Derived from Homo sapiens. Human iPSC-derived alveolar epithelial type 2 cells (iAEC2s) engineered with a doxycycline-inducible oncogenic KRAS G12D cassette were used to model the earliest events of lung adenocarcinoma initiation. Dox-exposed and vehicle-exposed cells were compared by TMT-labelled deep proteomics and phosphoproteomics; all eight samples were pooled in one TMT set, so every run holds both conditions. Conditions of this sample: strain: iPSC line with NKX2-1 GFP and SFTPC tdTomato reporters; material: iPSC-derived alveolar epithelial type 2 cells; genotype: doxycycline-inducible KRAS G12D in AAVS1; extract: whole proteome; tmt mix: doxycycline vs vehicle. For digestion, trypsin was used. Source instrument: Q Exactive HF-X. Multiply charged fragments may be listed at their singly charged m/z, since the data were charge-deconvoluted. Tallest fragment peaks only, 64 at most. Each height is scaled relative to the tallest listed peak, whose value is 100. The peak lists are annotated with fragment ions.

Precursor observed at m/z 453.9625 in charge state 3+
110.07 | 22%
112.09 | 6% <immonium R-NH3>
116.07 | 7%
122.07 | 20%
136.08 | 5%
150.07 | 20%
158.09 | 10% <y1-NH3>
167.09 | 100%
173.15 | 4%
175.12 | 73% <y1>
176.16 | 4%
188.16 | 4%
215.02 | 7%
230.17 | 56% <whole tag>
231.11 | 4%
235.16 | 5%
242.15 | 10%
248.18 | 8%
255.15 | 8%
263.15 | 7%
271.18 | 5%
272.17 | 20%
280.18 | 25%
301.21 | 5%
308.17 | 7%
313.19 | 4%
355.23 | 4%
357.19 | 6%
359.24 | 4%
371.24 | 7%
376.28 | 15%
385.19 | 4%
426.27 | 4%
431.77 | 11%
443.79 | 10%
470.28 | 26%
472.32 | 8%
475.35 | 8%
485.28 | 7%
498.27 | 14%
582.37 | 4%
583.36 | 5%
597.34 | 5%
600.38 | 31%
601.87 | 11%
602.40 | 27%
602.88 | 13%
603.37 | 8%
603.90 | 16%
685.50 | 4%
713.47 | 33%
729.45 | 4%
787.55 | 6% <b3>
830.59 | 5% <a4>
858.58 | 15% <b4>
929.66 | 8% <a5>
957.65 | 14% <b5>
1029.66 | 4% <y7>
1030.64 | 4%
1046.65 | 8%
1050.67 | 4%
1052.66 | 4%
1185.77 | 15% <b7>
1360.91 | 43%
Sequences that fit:
1. (+229.16)-TVK(+229.16)AVIDR, probability 98%
Molecular formula: C55[13C]8H112N14[15N]2O16 | Calculated mass: 1358.8651 Da | Mass error: +0.4 ppm | Cleavages seen: 5 of 7 | Species: Homo sapiens | Observed mass: 1358.866 Da | Order not shown by the fragments: V2-K3, I6-D7